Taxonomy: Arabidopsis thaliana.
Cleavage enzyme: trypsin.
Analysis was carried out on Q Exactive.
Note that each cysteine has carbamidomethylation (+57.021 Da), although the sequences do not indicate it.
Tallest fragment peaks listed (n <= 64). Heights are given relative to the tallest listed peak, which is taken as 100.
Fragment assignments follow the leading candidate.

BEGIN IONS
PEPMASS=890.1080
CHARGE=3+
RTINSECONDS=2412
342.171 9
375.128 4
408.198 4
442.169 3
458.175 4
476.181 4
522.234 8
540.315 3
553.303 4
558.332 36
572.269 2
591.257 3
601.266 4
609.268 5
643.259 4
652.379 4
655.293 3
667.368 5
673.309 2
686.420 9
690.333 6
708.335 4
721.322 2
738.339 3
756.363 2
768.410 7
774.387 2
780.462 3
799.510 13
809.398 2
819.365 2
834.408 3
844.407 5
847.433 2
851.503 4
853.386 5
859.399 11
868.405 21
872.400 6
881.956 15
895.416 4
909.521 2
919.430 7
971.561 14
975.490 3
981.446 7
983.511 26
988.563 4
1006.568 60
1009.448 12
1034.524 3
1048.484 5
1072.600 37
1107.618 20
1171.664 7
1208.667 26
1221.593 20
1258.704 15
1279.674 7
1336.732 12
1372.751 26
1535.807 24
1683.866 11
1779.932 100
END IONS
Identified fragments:
- 558.33: y5
- 686.42: y6
- 799.51: y7
- 971.56: y9
- 1072.60: y10
- 1171.66: y11
- 1258.70: y12
- 1372.75: y13
- 1535.81: y14
- 768.41: y14 2+
- 1779.93: y16
- 983.51: y17 2+
- 540.32: y5-H2O
- 881.96: y16-NH3 2+
- 476.18: internal NMET
- 522.23: internal PFYN
- 609.27: internal PFYNS
- 708.34: internal PFYNSV
First choice: VQNMETWPFYNSVTGDIKPLNSK (prob. 99%)
Monoisotopic mass: 2667.3003 Da | Precursor mass error: +0.7 ppm | Intensity explained: 51% | Bonds covered: 11 of 22 | Neutral mass: 2667.302 Da | Stretches of unproven order: V1-T6, P8-F9, G15-D16, P19-K23